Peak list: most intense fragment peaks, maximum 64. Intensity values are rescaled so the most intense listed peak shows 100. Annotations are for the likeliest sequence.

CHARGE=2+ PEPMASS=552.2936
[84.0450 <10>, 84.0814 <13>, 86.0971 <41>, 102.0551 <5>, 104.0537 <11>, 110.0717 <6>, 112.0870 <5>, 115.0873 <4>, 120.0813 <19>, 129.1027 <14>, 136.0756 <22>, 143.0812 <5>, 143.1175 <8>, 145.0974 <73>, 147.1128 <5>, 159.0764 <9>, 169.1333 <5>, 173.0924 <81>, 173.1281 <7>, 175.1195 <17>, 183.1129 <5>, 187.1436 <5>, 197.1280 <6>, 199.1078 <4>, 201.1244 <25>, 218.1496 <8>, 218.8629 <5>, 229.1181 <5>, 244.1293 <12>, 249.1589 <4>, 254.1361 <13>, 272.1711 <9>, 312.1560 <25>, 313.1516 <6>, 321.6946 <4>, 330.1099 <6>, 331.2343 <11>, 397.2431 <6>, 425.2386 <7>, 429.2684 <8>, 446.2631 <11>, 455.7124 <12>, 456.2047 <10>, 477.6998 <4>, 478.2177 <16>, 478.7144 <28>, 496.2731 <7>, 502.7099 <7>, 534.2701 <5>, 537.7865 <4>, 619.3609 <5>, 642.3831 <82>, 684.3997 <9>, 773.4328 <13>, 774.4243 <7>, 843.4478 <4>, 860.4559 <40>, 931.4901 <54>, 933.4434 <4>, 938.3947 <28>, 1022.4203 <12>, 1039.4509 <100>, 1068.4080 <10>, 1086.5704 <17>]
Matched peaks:
147.1128	y1 +K
218.1496	y2 +A
331.2343	y3 +I
446.2631	y4 +D
642.3831	y6 +PV
321.6946	y6^2
860.4559	y8 +SM
931.4901	y9 +A
173.0924	b2 +TA
244.1293	b3 +A
129.1027	y1-18
201.1244	y2-17
313.1516	b4-18
145.0974	a2
115.0873	internal AA-28
143.0812	internal AA
159.0764	internal AS
169.1333	internal PV-28
197.1280	internal PV
229.1181	internal DI
312.1560	internal PVD
425.2386	internal PVDI
496.2731	internal PVDIA
84.0814	K-17 immonium
86.0971	L/I immonium
104.0537	M immonium
Peptide call: TAASMPVDIAK (confidence 0.99)
Formula: C47H82N12O16S | Intensity explained: 55% | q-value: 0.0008 | Protein's organism: Homo sapiens | Order not fixed by the main ion series: T1-A2, S4-M5, P6-V7

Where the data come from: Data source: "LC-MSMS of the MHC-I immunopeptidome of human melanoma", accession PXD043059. The biological source of the sample is Homo sapiens. Recorded for this sample: extract: MHC class I immunoprecipitated peptides. No digest: the peptides were measured without adding a protease. Mass spectrometer used: orbitrap.